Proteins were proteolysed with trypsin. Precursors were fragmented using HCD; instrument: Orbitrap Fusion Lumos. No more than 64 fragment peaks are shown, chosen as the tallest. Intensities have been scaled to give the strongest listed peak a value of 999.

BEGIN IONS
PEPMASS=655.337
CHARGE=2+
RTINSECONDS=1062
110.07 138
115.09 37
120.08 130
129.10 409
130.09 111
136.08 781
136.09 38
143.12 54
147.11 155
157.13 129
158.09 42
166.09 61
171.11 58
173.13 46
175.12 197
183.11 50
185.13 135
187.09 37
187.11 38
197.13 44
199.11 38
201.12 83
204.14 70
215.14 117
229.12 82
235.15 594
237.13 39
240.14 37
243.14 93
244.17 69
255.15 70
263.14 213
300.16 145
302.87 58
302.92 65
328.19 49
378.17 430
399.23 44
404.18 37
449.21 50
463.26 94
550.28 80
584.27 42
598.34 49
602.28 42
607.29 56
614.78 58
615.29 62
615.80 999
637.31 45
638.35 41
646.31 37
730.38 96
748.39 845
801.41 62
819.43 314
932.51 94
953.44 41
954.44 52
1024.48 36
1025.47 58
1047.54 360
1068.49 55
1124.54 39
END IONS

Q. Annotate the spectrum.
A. 129.10 -> y1-H2O, 130.09 -> y1-NH3, 136.08 -> Y immonium, 147.11 -> y1, 157.13 -> internal LA-CO, 171.11 -> internal PT-CO, 185.13 -> internal LA, 199.11 -> internal PT, 201.12 -> y2-NH3, 229.12 -> internal DL, 235.15 -> a2, 263.14 -> b2, 300.16 -> internal DLA, 328.19 -> internal VDL, 378.17 -> b3, 399.23 -> internal VDLA, 550.28 -> y6, 730.38 -> y8-H2O, 748.39 -> y8, 801.41 -> y9-H2O, 819.43 -> y9, 932.51 -> y10, 1047.54 -> y11

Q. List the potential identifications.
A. YVDLAPTSGTSAK (confidence 99%)

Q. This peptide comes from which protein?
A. Peroxisomal multifunctional enzyme type 2 (HSD17B4, P51659), residues 602 to 614.

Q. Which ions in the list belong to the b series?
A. b2 and b3.

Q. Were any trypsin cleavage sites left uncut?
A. None.

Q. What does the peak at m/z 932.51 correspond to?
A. m/z 932.51 represents y10, namely the last 10 residues (LAPTSGTSAK), charge 1+.